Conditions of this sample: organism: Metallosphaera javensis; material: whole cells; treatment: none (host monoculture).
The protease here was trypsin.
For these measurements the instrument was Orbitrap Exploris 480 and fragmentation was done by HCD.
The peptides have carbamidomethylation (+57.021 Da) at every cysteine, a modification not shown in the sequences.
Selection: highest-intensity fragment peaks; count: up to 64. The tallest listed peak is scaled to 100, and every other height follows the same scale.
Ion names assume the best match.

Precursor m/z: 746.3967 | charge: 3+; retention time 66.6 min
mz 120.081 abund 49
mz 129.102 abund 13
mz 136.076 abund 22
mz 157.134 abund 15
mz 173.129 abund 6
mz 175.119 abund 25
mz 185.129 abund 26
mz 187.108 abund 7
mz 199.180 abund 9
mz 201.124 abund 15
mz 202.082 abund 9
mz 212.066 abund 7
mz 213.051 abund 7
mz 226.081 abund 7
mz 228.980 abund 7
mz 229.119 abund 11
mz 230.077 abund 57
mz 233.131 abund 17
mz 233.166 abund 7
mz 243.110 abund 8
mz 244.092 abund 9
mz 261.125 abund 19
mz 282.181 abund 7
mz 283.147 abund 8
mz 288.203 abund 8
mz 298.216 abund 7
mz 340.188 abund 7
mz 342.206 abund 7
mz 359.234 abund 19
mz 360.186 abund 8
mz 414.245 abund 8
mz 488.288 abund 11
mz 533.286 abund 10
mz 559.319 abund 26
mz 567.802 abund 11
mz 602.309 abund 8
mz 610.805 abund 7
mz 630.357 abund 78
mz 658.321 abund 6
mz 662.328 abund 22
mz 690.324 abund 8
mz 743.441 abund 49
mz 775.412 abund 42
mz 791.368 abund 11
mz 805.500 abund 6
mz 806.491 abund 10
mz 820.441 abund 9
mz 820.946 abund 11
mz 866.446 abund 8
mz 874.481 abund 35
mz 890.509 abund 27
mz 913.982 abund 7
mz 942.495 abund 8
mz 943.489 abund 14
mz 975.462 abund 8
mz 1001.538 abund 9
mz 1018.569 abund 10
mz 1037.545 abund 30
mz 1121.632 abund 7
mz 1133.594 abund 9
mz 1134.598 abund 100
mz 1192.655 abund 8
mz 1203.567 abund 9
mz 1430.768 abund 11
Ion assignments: 175.119 = y1, 288.203 = y2, 559.319 = y5, 630.357 = y6, 743.441 = y7, 890.509 = y8, 1018.569 = y9, 243.110 = b2, 1001.538 = y9-NH3, 226.081 = b2-NH3, 690.324 = b6-NH3, 791.368 = b7-NH3, 975.462 = b9-NH3, 866.446 = b16-H2O^2, 120.081 = imm F
Ranked matches: {"QNVDLHTPSLNQFIAAEAIR": 0.99}
Formula: C98H157N29O31
Monoisotopic mass: 2236.1600 Da
Precursor mass error: +3.7 ppm
Explained intensity: 31%
Cleavages seen: 8 of 19
Observed mass: 2236.168 Da